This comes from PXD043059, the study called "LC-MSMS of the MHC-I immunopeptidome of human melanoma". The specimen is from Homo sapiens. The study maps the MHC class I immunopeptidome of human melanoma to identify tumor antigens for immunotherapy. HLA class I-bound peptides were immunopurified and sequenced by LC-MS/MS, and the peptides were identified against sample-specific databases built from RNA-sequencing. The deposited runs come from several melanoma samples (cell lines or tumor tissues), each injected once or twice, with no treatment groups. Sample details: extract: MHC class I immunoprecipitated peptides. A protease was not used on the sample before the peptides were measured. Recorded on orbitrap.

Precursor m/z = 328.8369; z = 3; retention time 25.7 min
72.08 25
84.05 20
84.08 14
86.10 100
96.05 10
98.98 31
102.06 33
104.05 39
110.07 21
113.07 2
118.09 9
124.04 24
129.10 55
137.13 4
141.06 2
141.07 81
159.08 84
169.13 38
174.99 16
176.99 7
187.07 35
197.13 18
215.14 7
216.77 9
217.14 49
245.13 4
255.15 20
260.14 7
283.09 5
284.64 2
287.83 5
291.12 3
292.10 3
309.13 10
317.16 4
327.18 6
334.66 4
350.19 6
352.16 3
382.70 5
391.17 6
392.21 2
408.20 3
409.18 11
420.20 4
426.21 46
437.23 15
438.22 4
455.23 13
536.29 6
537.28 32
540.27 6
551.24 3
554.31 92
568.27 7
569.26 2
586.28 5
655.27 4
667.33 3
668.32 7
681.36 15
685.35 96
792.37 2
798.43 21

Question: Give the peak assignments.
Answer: 118.09 y1 +V; 255.15 y2 +H; 426.21 y4 +GN; 554.31 y5 +K; 685.35 y6 +M; 798.43 y7 +I; 187.07 b2 +GE; 352.16 y3-17; 408.20 y4-18; 409.18 y4-17; 537.28 y5-17; 668.32 y6-17; 334.66 y6-17^2; 455.23 y8-18^2; 159.08 a2; 217.14 internal IM-28; 245.13 internal IM; 260.14 internal MK; 309.13 internal GNH; 437.23 internal KGNH; 72.08 imm V; 84.05 imm E-18; 84.08 imm K-17; 86.10 imm L/I; 102.06 imm E; 104.05 imm M; 110.07 imm H

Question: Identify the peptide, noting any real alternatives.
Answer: GEIMKGNHV
Confidence: 99%

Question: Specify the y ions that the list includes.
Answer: y1, y2, y4, y5, y6 and y7.

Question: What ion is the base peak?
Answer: m/z 86.10, ion imm L/I, the immonium ion of leucine or isoleucine.

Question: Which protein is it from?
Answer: Fibroblast growth factor 13 (FGF13, Q92913), residues 177 to 185.